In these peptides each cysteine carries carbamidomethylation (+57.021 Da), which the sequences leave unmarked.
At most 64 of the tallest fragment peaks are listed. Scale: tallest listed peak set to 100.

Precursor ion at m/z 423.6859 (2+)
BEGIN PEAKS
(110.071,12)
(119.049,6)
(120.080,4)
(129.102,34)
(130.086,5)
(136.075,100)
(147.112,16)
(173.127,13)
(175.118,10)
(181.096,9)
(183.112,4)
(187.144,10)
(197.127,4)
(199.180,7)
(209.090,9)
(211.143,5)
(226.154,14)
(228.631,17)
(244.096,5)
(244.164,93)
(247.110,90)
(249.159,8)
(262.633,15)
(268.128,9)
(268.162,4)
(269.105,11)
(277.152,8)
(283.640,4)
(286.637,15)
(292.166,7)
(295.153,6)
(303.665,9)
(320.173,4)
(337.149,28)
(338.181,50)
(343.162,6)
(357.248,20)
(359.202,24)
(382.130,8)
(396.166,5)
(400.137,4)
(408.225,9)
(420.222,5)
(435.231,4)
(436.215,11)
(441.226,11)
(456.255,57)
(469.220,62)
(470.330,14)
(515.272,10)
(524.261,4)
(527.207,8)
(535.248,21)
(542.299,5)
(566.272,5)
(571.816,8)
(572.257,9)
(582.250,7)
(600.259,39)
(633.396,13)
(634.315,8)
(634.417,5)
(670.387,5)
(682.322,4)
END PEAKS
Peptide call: TVHMMPM (moderate)
Peak annotations: 247.110: y2 | 338.181: b3 | 469.220: b4 | 600.259: b5 | 183.112: b2-18 | 320.173: b3-18 | 582.250: b5-18 | 173.127: a2 | 441.226: a4 | 110.071: imm(H)

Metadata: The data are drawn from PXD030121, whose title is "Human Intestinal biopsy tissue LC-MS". The sample was prepared from Homo sapiens. Peptides were produced with trypsin as the protease. Measured on Orbitrap Exploris 480 (HCD).